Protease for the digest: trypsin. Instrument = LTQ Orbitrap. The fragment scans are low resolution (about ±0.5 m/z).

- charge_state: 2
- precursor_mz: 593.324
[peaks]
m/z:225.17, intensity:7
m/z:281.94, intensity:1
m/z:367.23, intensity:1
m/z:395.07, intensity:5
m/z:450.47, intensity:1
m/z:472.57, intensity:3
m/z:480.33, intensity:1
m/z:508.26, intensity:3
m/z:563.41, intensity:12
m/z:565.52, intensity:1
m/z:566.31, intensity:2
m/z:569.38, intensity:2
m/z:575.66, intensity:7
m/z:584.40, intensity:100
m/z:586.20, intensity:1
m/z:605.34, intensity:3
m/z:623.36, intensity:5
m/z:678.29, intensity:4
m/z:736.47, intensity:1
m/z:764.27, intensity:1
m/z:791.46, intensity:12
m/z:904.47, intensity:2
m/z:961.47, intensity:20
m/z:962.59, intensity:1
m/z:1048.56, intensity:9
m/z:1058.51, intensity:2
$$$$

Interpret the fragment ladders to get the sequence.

Precursor neutral mass is 1184.633 Da (m/z 593.324, charge state 2+).

y series, reading in from the C-terminus, initial value water plus a proton (19.018):
y? 563.41: +544.39 = a gap, left open
y? 678.29: +114.88 = D
y? 791.46: +113.17 = L/I
y? 904.47: +113.01 = L/I
y? 961.47: +57.00 = G
y? 1048.56: +87.09 = S
Interval from the last y ion to the full peptide (MH+): 137.08 = H

Series: b; read from: N-terminus; start: a proton (1.007):
b2 225.17: +224.16 = possibly H + S (order not shown)
b4 395.07: +169.90 = possibly A + V, or G + L/I (order not shown)
b5 508.26: +113.19 = L/I
b6 623.36: +115.10 = D
b7 736.47: +113.11 = L/I
Beyond the last b ion, up to the whole peptide (MH+, less water): 431.16 = a gap, left open

Putting the steps together: HSGLLDL<gap 431.16>. This is not a full sequence. Mass does not tell L from I, so L stands for either.

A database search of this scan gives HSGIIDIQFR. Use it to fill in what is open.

QFR accounts for the 431.16 gap (calc. 431.228).
The peptide's calculated mass is 1184.630 Da.

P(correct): 99%
Assignments:
precursor-H2O 2+: 584.40
y8: 961.47
y6: 791.46
y4: 563.41
y9: 1048.56
b2: 225.17
b6: 623.36
b4: 395.07
y5: 678.29
b5: 508.26
b6-H2O: 605.34
y7: 904.47
y8 isotope: 962.59
b7: 736.47